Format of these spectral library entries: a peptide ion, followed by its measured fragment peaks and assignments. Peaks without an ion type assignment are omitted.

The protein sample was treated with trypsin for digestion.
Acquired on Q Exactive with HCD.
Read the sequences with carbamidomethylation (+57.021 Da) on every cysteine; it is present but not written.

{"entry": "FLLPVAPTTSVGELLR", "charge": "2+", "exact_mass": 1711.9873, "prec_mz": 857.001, "masses": [120.081,169.133,175.119,183.149,197.128,199.180,211.144,227.175,233.165,261.159,268.165,300.154,310.212,374.244,381.250,536.803,572.322,587.350,641.404,670.381,726.926,874.503,1072.598,1143.635,1242.709,1339.757], "heights": [19,23,11,9,28,9,6,5,32,61,48,4,5,8,7,14,24,5,7,63,17,4,100,37,8,63], "ion": ["imm(F)","int. PV-CO","y1","int. LP-CO","int. PV","int. LL-CO","int. LP","int. LL","a2","b2","int. PVA","int. PTT","int. LPV","b3","int. LPVA","y10^2","y11^2","y5","b6","y13^2","y14^2","y8","y10","y11","y12","y13"]}
Confidence: 0.99

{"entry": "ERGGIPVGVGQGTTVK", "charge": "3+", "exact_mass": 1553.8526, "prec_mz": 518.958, "masses": [129.102,130.087,147.113,157.097,169.134,173.129,186.087,197.128,201.123,203.102,254.149,305.669,308.176,347.229,383.713,448.279,485.283,505.299,513.278,521.798,616.332,633.359,672.370,673.357,681.405,690.377,709.400,766.420,789.445,846.467,865.491,945.535], "heights": [37,6,15,10,15,5,7,7,8,6,7,77,5,6,17,5,19,29,97,7,7,10,5,6,15,100,24,86,11,75,7,8], "ion": ["y1-H2O","y1-NH3","y1","int. VG","int. PV-CO","int. TV-CO","int. GQ","int. PV","int. TV","int. TT","int. PVG","b6^2","y6-H2O^2","y3","b8^2","y4","a5","y5","b5","y11^2","y6-NH3","y6","y7-H2O","y7-NH3","a7","y7","b7","b8","y8","y9","b9","y10"]}
Confidence: 0.99

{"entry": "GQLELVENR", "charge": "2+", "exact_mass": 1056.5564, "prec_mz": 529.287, "masses": [84.045,86.097,87.056,101.071,102.055,169.061,175.119,186.087,517.275,520.283,630.357,759.397,872.478], "heights": [19,100,7,13,11,8,26,26,16,8,11,12,15], "ion": ["imm(E-H2O)","imm(L/I)","imm(N)","imm(Q)","imm(E)","b2-NH3","y1","b2","y4","p-H2O^2","y5","y6","y7"]}
Confidence: 0.99